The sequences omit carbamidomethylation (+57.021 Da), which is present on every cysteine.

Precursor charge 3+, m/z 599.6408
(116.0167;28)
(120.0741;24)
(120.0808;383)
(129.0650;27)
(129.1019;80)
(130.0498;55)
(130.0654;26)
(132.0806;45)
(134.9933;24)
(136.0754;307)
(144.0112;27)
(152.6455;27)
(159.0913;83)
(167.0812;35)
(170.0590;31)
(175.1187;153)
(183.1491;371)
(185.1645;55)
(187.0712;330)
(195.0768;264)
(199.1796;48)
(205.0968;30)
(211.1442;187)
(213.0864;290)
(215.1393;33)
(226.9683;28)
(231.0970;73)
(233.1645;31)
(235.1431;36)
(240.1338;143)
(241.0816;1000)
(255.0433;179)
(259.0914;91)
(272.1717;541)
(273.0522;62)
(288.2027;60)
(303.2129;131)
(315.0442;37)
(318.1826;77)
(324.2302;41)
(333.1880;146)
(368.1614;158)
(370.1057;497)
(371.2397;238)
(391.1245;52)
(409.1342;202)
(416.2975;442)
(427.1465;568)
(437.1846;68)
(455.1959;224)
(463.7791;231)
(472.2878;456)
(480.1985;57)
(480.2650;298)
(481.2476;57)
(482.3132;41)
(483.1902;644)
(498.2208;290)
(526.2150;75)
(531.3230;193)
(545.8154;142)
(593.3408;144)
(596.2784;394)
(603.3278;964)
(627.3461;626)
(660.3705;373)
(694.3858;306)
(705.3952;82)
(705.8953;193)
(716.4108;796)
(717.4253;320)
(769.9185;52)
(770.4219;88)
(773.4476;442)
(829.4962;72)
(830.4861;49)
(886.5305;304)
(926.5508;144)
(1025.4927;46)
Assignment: EEEGVYGFLIEDIRK - 99%
Mods: none
Elemental formula: C81H125N19O27
Calculated mass: 1795.8992 Da
Mass error: +0.7 ppm
Share of listed intensity explained: 36%
Organism: Homo sapiens
Residues the ladder does not order: G4-V5, G7-F8, R14-K15
Fragment assignments:
- imm F, 120.0808
- y1-H2O, 129.1019
- imm Y, 136.0754
- a2, 231.0970
- b2-H2O, 241.0816
- b2, 259.0914
- y2, 303.2129
- internal GFL, 318.1826
- internal YGF, 368.1614
- y3, 416.2975
- b4-H2O, 427.1465
- b5-H2O, 526.2150
- y4, 531.3230
- y9++, 545.8154
- y10++, 627.3461
- y5, 660.3705
- y12++, 705.3952
- y13++, 769.9185
- y13++ isotope, 770.4219
- y6, 773.4476
- y7, 886.5305

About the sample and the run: The sample was taken from Homo sapiens. Proteins were subjected to digestion with trypsin. Ion dissociation was performed by HCD.